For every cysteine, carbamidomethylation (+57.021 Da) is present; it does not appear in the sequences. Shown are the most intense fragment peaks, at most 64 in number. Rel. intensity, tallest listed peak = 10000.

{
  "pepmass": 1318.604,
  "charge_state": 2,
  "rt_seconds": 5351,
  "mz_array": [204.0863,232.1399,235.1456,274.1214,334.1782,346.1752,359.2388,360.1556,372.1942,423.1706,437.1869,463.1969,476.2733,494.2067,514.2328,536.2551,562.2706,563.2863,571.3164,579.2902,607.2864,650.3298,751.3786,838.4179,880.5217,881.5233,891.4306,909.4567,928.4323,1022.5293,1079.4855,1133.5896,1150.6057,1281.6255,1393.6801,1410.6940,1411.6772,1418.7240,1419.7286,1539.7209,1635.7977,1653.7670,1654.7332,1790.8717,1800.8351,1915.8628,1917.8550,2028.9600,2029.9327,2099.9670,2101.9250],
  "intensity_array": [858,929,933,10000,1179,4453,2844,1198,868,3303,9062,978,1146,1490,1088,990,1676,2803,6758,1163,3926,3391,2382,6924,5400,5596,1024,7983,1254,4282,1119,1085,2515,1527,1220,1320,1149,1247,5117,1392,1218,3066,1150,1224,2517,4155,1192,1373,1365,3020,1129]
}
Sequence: LCYVALDFDQEMQIASTSSSLEK via the M+1 peak (prob. 0.90)
Modifications: only the fixed ones | Elemental formula: C113H179N27O41S2 | Bonds covered: 16 of 22 | Residues whose order the peaks leave open: L1-C2, D9-Q10, S20-K23
What each peak is: y4 (476.2733); y6 (650.3298); y7 (751.3786); y8 (838.4179); y9 (909.4567); y10 (1022.5293); y11 (1150.6057); y12 (1281.6255); y13 (1410.6940); y15 (1653.7670); y16 (1800.8351); y17 (1915.8628); y18 (2028.9600); y19 (2099.9670); b2 (274.1214); b3 (437.1869); b4 (536.2551); b5 (607.2864); y9-H2O (891.4306); y11-NH3 (1133.5896); b9-H2O (1079.4855); int. YVA (334.1782); int. CYV (423.1706); int. CYVA (494.2067)

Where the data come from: Organism: Dreissena polymorpha. Proteogenomic study of zebra mussel hemolymph combining RNA-seq-derived protein databases with shotgun proteomics to discover immune proteins in hemocytes and plasma. Four hemolymph-derived protein samples were analysed. Cleavage enzyme: trypsin. Acquisition was done on Q Exactive.